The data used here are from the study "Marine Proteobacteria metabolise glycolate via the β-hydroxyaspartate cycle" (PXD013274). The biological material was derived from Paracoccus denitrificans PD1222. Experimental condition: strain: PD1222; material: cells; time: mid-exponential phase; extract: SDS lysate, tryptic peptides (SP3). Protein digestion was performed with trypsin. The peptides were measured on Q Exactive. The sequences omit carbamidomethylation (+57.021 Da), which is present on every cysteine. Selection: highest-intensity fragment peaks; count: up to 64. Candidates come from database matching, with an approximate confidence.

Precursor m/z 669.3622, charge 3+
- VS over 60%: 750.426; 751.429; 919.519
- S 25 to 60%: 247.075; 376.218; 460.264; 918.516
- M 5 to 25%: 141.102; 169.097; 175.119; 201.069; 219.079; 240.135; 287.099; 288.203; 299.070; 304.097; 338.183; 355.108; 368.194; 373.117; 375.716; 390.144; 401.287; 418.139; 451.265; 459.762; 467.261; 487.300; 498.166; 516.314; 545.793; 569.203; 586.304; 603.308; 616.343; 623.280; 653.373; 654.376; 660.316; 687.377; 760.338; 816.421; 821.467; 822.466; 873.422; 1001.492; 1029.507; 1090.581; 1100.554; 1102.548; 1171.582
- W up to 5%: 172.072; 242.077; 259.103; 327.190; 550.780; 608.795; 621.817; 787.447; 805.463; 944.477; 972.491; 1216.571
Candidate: VTHLPGLSVTGQEAEGAAIR (confidence 90%)
Theoretical neutral mass: 2005.0593 Da | Mass error: +2.7 ppm | Bonds covered: 12 of 19 | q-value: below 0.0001 | Source protein: 2-octaprenyl-3-methyl-6-methoxy-1,4-benzoquinol hydroxylase / 2-octaprenyl-6-methoxyphenol hydroxylase (Pden_2670, A1B5G3) | Location: 141-160 | Precursor neutral mass: 2005.065 Da
Assignments: 175.119 y1, 288.203 y2, 338.183 b3, 451.265 b4, 487.300 y5, 616.343 y6, 687.377 y7, 787.447 b8-H2O, 805.463 b8, 816.421 y8, 944.477 y9, 1001.492 y10, 1102.548 y11